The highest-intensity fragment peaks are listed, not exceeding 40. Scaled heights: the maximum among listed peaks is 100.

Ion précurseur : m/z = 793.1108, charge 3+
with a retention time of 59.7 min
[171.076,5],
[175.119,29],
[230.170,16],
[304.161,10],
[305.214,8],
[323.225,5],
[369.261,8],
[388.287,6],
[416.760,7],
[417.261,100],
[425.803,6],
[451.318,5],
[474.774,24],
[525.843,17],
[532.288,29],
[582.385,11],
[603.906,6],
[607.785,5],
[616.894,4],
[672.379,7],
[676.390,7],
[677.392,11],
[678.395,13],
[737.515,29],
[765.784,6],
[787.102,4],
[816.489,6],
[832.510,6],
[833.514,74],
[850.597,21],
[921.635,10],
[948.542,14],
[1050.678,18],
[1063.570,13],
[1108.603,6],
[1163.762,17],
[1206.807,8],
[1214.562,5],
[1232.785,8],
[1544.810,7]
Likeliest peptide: [+304.2071]-K[+304.2071]IAELC[+47.9847]DDPK[+304.2071]ER
Match probability: 0.90
Mods: a TMTpro tag on the N-terminus, a TMTpro tag on K1, trioxidation on C6 and a TMTpro tag on K10 | Formula: C83[13C]21H176N20[15N]6O33S | Monoisotopic mass: 2376.3140 Da | Intensity explained: 79% | Cleavages seen: 10 of 11 | Organism: Homo sapiens | Observed mass: 2376.311 Da
Assigned peaks: 175.12 -> y(1)+; 304.16 -> y(2)+; 833.51 -> y(4)+; 417.26 -> y(4)++; 948.54 -> y(5)+; 474.77 -> y(5)++; 1063.57 -> y(6)+; 532.29 -> y(6)++; 1214.56 -> y(7)+; 607.79 -> y(7)++; 737.52 -> b(1)+; 369.26 -> b(1)++; 850.60 -> b(2)+; 425.80 -> b(2)++; 921.64 -> b(3)+; 1050.68 -> b(4)+; 525.84 -> b(4)++; 1163.76 -> b(5)+; 582.39 -> b(5)++; 1544.81 -> b(8)+; 816.49 -> y(4)-NH3+; 787.10 -> p-H2O+++; 305.21 -> cleaved tag

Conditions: The analysed material came from Homo sapiens. Digested with trypsin. Acquisition: HCD on Orbitrap Exploris 480.